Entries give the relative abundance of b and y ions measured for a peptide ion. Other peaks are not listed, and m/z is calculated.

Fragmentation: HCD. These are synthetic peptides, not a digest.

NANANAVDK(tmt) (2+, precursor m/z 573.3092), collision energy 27
```text
186.09:42.0% = b2
300.13:26.0% = b3
371.17:41.0% = b4
376.28:34.0% = y1
480.77:3.0% = y7(2+)
485.21:10.0% = b5
491.30:100.0% = y2
556.25:20.0% = b6
590.37:88.0% = y3
655.32:5.0% = b7
661.41:41.0% = y4
775.45:51.0% = y5
846.49:26.0% = y6
960.53:9.0% = y7
```

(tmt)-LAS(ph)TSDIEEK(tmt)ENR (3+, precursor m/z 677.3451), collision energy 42
```text
175.12:79.0% = y1
289.16:100.0% = y2
343.25:98.0% = b1
388.23:31.0% = y4(2+)
414.29:47.0% = b2
418.20:12.0% = y3
452.76:32.0% = y5(2+)
517.28:8.0% = y6(2+)
573.82:82.0% = y7(2+)
631.33:5.0% = y8(2+)
674.85:4.0% = y9(2+)
725.37:5.0% = y10(2+)
775.46:7.0% = y4
884.40:4.0% = b6
904.50:7.0% = y5
1033.55:9.0% = y6
1146.63:5.0% = y7
1261.66:2.0% = y8
1348.69:3.0% = y9
```

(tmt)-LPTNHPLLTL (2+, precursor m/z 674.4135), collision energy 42
```text
132.10:1.0% = y1
233.15:8.0% = y2
343.25:48.0% = b1
346.23:1.0% = y3
396.73:73.0% = b5(2+)
440.31:2.0% = b2
445.26:14.0% = b6(2+)
501.80:16.0% = b7(2+)
541.35:10.0% = b3
556.37:2.0% = y5
655.40:100.0% = b4
792.46:31.0% = b5
```

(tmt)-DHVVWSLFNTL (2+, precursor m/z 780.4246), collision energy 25
```text
233.15:33.3% = y2
347.19:25.0% = y3
433.74:25.0% = b5(2+)
477.26:91.7% = b6(2+)
533.80:50.0% = b7(2+)
581.32:58.3% = b3
607.34:75.0% = y5
664.35:75.0% = b9(2+)
680.39:83.3% = b4
714.88:100.0% = b10(2+)
866.47:75.0% = b5
953.50:33.3% = b6
1066.59:58.3% = b7
1213.66:33.3% = b8
```

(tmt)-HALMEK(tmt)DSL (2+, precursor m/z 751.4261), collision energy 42
```text
110.07:13.0% = immonium H
367.23:100.0% = b1
438.27:89.0% = b2
551.35:64.0% = b3
584.85:4.0% = b6(2+)
642.36:17.0% = b7(2+)
682.39:23.0% = b4
691.42:27.0% = y4
811.43:16.0% = b5
820.46:20.0% = y5
951.50:24.0% = y6
1064.59:18.0% = y7
1135.62:28.0% = y8
```

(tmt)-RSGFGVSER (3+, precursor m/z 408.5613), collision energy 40
```text
175.12:100.0% = y1
193.64:23.0% = b1(2+)
196.10:1.0% = y3(2+)
237.16:4.0% = b2(2+)
245.63:1.0% = y4(2+)
265.67:7.0% = b3(2+)
304.16:8.0% = y2
339.20:4.0% = b4(2+)
367.71:43.0% = b5(2+)
386.27:2.0% = b1
391.19:84.0% = y3
417.25:23.0% = b6(2+)
460.76:25.0% = b7(2+)
473.30:1.0% = b2
490.26:21.0% = y4
525.28:15.0% = b8(2+)
547.28:66.0% = y5
694.35:7.0% = y6
734.41:9.0% = b5
751.37:8.0% = y7
833.48:2.0% = b6
838.41:11.0% = y8
```

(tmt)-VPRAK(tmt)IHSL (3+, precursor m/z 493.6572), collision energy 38
```text
110.07:100.0% = immonium H
132.10:10.0% = y1
219.13:21.4% = y2
291.70:12.9% = b3(2+)
329.24:74.3% = b1
356.19:38.6% = y3
449.29:4.3% = y6(2+)
505.85:5.7% = b5(2+)
562.39:5.7% = b6(2+)
575.87:60.0% = y8(2+)
630.92:4.3% = b7(2+)
897.57:11.4% = y6
1150.73:4.3% = y8
```

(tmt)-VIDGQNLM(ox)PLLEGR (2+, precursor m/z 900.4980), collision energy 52
```text
175.12:43.0% = y1
232.14:71.0% = y2
329.24:100.0% = b1
361.18:8.0% = y3
442.32:32.0% = b2
474.27:6.0% = y4
557.35:53.0% = b3
587.35:3.0% = y5
614.37:16.0% = b4
684.40:9.0% = y6
742.43:22.0% = b5
856.47:18.0% = b6
969.56:2.0% = b7
```

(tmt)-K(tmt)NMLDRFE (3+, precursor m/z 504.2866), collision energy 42
```text
148.06:20.0% = y1
294.22:13.0% = b1(2+)
295.13:21.0% = y2
351.24:46.0% = b2(2+)
416.76:60.0% = b3(2+)
451.23:71.0% = y3
473.30:21.0% = b4(2+)
530.81:100.0% = b5(2+)
566.26:10.0% = y4
587.43:2.0% = b1
701.47:2.0% = b2
810.38:7.0% = y6
924.42:12.0% = y7
1060.62:3.0% = b5
```

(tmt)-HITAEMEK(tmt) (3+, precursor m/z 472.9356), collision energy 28
```text
240.66:5.0% = b2(2+)
291.18:37.0% = b3(2+)
318.68:12.0% = y3(2+)
326.70:35.0% = b4(2+)
367.23:37.0% = b1
376.28:71.0% = y1
383.20:2.0% = y4(2+)
391.22:76.0% = b5(2+)
480.31:27.0% = b2
505.32:100.0% = y2
521.27:3.0% = b7(2+)
581.36:23.0% = b3
636.36:60.0% = y3
652.40:20.0% = b4
765.40:18.0% = y4
781.44:39.0% = b5
836.44:13.0% = y5
```

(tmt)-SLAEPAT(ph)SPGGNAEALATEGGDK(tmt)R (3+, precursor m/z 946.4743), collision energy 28
```text
175.12:7.0% = y1
266.69:100.0% = y2(2+)
317.20:11.0% = b1
381.23:15.0% = y5(2+)
430.29:17.0% = b2
496.27:3.0% = y7(2+)
501.32:23.0% = b3
531.79:4.0% = y8(2+)
532.38:23.0% = y2
623.85:13.0% = y10(2+)
630.37:86.0% = b4
688.37:6.0% = y11(2+)
723.89:5.0% = y12(2+)
727.42:3.0% = b5
761.45:6.0% = y5
780.91:3.0% = y13(2+)
798.46:8.0% = b6
809.42:4.0% = y14(2+)
837.93:4.0% = y15(2+)
886.46:35.0% = y16(2+)
890.49:8.0% = y6
929.98:63.0% = y17(2+)
991.54:8.0% = y7
1062.57:14.0% = y8
1104.53:11.0% = y20(2+)
1175.66:4.0% = y9
1246.70:6.0% = y10
```

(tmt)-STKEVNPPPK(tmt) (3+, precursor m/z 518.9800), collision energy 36
```text
237.17:11.3% = y2(2+)
285.69:80.3% = y3(2+)
334.22:73.2% = y4(2+)
338.20:7.0% = b4(2+)
376.28:47.9% = y1
387.73:1.4% = b5(2+)
444.75:1.4% = b6(2+)
473.33:100.0% = y2
493.28:4.2% = b7(2+)
541.81:1.4% = b8(2+)
546.34:21.1% = b3
570.38:94.4% = y3
667.43:63.4% = y4
675.39:54.9% = b4
774.46:23.9% = b5
781.48:11.3% = y5
888.50:50.7% = b6
```

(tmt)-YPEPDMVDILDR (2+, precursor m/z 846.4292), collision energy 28
```text
175.12:39.0% = y1
290.15:1.0% = y2
393.23:100.0% = b1
403.23:1.0% = y3
490.29:2.0% = b2
516.31:47.0% = y4
537.27:2.0% = y9(2+)
619.33:23.0% = b3
631.34:3.0% = y5
650.32:3.0% = y11(2+)
730.41:1.0% = y6
831.41:23.0% = b5
861.45:27.0% = y7
962.45:2.0% = b6
1061.52:3.0% = b7
1073.53:21.0% = y9
1176.54:22.0% = b8
1202.57:2.0% = y10
1289.63:4.0% = b9
1299.62:61.0% = y11
1517.74:10.0% = b11
```

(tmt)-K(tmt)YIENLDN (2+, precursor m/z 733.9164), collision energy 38
```text
133.06:6.0% = y1
248.09:7.0% = y2
361.17:1.0% = y3
496.81:55.0% = b4(2+)
553.83:100.0% = b5(2+)
587.43:11.0% = b1
610.38:22.0% = b6(2+)
667.89:87.0% = b7(2+)
750.49:8.0% = b2
863.58:7.0% = b3
992.62:8.0% = b4
1106.66:12.0% = b5
```